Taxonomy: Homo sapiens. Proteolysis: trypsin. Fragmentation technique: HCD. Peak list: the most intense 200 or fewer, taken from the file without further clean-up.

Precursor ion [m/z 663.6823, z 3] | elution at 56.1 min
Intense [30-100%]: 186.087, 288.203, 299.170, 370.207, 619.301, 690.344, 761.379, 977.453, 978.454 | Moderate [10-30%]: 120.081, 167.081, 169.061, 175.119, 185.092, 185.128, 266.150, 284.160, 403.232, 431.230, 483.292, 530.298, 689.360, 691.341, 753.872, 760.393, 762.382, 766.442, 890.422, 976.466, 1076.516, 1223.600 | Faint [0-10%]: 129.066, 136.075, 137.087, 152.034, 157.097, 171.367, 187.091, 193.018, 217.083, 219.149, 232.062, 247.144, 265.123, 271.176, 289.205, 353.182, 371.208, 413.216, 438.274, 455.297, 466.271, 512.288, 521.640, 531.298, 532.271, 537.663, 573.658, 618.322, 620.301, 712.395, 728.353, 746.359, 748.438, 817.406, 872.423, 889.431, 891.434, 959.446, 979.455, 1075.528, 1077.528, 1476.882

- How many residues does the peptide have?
  A total of 19 residues.

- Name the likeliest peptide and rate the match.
  GQIAIPSVFVSEAASQ[Deamidated]DLR
Conf.: almost certain

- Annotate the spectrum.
  - y1, 175.12
- y2, 288.20
- y3, 403.23
- y4, 532.27
- y5, 619.30
- y6, 690.34
- y7, 761.38
- y8, 890.42
- y9, 977.45
- y10, 1076.52
- y11, 1223.60
- y14 2+, 753.87
- b2, 186.09
- b3, 299.17
- b4, 370.21
- b5, 483.29
- b8, 766.44
- y8-H2O, 872.42
- y9-H2O, 959.45
- b2-NH3, 169.06
- b4-NH3, 353.18
- b5-NH3, 466.27
- b8-H2O, 748.44
- a3, 271.18
- a5, 455.30
- int. PS-CO, 157.10
- int. PS-H2O, 167.08
- int. PS, 185.09
- int. IA, 185.13
- int. SE, 217.08
- int. VF-CO, 219.15
- int. VF, 247.14
- int. PSV-H2O, 266.15
- int. PSV, 284.16
- int. PSVF, 431.23
- int. PSVFV, 530.30
- Imm-F, 120.08
- b2 isotope, 187.09
- y2 isotope, 289.21
- b4 isotope, 371.21
- int. PSVFV isotope, 531.30
- y5 isotope, 620.30
- y6 isotope, 691.34
- y7 isotope, 762.38
- y9 isotope, 978.45
- y9 2nd isotope, 979.46
- y10 isotope, 1077.53

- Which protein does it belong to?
  E3 ubiquitin-protein ligase ZNRF4 (ZNRF4, Q8WWF5), residues 205 to 223.

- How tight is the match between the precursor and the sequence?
  Calc. m/z 663.6811, error +1.8 ppm.

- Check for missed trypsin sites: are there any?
  No missed sites.

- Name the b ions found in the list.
  b2, b3, b4, b5 and b8.